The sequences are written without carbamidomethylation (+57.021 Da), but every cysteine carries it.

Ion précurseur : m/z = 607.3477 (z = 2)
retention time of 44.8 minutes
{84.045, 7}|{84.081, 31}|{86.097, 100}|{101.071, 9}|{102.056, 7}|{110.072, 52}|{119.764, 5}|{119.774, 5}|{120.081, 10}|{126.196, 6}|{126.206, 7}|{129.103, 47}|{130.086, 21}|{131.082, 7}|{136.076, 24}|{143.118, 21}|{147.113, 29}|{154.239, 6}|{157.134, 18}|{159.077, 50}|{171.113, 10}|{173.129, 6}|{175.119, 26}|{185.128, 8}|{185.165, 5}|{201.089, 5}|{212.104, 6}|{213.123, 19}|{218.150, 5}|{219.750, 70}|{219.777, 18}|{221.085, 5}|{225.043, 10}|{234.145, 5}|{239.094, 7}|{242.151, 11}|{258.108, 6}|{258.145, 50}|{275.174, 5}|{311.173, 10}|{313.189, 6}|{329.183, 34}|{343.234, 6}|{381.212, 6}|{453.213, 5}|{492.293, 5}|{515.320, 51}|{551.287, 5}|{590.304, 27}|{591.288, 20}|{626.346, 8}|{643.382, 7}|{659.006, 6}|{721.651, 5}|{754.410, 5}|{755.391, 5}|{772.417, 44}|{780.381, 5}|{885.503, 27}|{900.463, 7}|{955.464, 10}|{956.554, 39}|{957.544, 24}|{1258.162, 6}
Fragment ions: 147.113 = y1 +K; 218.150 = y2 +A; 515.320 = y5 +PSI; 643.382 = y6 +Q; 772.417 = y7 +E; 885.503 = y8 +I; 956.554 = y9 +A; 159.077 = b2 +SA; 258.145 = b3 +V; 329.183 = b4 +A; 129.103 = y1-H2O; 130.086 = y1-NH3; 626.346 = y6-NH3; 313.189 = y6-H2O(2+); 754.410 = y7-H2O; 755.391 = y7-NH3; 311.173 = b4-H2O; 131.082 = a2; 143.118 = AV-CO internal; 157.134 = AI-CO internal; 171.113 = AV internal; 185.128 = AI internal; 242.151 = AVA internal; 258.108 = EQ internal; 84.045 = immonium E-H2O; 84.081 = immonium K-NH3; 86.097 = immonium L/I; 101.071 = immonium Q; 102.056 = immonium E
What it could be:
- SAVAIEQPSIAK (prob. 90%)
PTMs: none
Elemental formula: C53H92N14O18
Precursor error: +7.8 ppm
Intensity explained: 60%
Backbone bonds with an ion: 8 of 11
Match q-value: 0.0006
Taxon: Drosophila melanogaster
Neutral mass: 1212.681 Da

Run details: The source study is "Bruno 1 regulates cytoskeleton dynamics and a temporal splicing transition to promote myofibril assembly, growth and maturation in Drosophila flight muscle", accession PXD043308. Source organism: Drosophila melanogaster. The sample: material: flight muscle. Cleaved with trypsin. Instrument: Q Exactive HF; fragmentation: HCD.